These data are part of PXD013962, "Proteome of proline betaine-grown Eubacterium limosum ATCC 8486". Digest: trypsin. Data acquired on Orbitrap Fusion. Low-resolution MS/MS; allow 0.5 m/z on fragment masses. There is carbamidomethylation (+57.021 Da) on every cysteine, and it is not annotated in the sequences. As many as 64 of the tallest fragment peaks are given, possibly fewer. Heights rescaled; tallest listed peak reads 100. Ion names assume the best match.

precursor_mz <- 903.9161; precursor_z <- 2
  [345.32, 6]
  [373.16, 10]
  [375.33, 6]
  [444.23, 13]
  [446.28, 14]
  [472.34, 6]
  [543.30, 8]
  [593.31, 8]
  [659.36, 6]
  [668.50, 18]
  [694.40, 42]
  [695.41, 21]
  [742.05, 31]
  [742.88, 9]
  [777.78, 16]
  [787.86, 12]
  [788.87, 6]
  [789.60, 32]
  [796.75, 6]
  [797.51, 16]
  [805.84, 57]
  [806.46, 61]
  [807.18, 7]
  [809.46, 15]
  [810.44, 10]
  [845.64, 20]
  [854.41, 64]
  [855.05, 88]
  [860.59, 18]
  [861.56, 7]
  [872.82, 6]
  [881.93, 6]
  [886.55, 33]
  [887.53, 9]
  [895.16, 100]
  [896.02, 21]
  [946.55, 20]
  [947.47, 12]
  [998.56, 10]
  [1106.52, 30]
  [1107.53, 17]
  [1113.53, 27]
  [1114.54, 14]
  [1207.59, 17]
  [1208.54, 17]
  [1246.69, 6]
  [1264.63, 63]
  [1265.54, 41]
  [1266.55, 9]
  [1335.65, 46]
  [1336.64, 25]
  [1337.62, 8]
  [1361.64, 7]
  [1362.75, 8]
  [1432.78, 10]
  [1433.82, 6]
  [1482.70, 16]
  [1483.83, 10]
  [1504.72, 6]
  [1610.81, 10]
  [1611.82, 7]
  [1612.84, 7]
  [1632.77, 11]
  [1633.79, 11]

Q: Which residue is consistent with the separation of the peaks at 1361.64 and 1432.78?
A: The two peaks differ by 71.14; this matches alanine (A), residue mass 71.04.

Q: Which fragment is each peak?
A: y3 +AER at 375.33; y4 +A at 446.28; y5 +F at 593.31; y6 +T at 694.40; y7 +D at 809.46; y8 +H at 946.55; y9 +C at 1106.52; y10 +T at 1207.59; y11 +G at 1264.63; y12 +A at 1335.65; y12++ at 668.50; y13 +F at 1482.70; y13++ at 742.05; y15 +GA at 1610.81; y15++ at 805.84; y16++ +P at 854.41; b5 at 472.34; b6 +A at 543.30; b10 at 998.56; b11 +D at 1113.53; b13 +TF at 1361.64; b14 +A at 1432.78; b16 +AE at 1632.77; y11-H2O at 1246.69; y12-H2O++ at 659.36; y16-H2O++ at 845.64; a5 at 444.23; precursor-H2O++ at 895.16; y6 isotope at 695.41; y7 isotope at 810.44; y8 isotope at 947.47; y9 isotope at 1107.53; b11 isotope at 1114.54; y11 isotope at 1265.54; y12 isotope at 1336.64; b13 isotope at 1362.75; b14 isotope at 1433.82; y13 isotope at 1483.83; y15 isotope at 1611.82; b16 isotope at 1633.79

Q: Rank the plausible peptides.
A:
1. VPGAFAGTCHDTFAAER, very strong

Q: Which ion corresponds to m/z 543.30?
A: m/z 543.30 is due to b6, that is, the first 6 residues (VPGAFA), charge 1+.

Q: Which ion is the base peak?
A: m/z 895.16 corresponds to precursor-H2O++, i.e. the whole peptide after loss of water.

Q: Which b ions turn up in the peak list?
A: b5, b6, b10, b11, b13, b14 and b16.

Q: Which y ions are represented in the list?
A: y3, y4, y5, y6, y7, y8, y9, y10, y11, y12, y13, y15 and y16.